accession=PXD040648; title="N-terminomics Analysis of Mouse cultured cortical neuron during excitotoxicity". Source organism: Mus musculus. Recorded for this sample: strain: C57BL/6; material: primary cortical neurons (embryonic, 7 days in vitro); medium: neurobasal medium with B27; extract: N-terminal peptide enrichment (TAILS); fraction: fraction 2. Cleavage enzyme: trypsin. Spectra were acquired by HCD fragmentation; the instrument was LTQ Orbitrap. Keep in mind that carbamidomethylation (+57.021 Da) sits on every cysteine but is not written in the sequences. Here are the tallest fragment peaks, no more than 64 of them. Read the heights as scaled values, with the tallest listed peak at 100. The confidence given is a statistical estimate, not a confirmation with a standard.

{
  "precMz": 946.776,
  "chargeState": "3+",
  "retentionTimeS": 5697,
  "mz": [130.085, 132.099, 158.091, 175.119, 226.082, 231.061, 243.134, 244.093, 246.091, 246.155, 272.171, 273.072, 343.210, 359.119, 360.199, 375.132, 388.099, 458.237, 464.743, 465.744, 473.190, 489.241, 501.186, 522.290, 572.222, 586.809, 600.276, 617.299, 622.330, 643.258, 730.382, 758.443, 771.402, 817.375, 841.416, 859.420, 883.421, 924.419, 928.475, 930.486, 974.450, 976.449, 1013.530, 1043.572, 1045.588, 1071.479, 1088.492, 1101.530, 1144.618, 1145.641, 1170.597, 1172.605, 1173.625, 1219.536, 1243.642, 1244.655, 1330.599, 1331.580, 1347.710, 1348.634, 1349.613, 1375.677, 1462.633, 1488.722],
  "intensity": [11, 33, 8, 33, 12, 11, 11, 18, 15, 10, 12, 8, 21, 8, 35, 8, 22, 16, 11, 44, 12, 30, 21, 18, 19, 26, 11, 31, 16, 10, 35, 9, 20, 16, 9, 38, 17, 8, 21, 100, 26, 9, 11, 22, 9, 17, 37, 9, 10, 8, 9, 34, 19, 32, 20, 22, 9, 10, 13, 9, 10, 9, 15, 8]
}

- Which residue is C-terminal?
  It is arginine (R).

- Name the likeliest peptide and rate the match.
  [+32.0564]-ELRETVGDLEAMNEMNDELQENAR (90%)

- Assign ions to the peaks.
  158.091 (y(1)-NH3), 175.119 (y(1)), 246.155 (y(2)), 359.119 (internal NDE), 360.199 (y(3)), 375.132 (internal MNE), 458.237 (b(8)-NH3++), 489.241 (y(4)), 600.276 (y(5)-NH3), 617.299 (y(5)), 730.382 (y(6)), 841.416 (y(7)-H2O), 859.420 (y(7)), 924.419 (b(16)-NH3++), 974.450 (y(8)), 1045.588 (b(9)), 1071.479 (y(9)-NH3), 1088.492 (y(9)), 1219.536 (y(10)), 1330.599 (y(23)-NH3++), 1462.633 (y(12))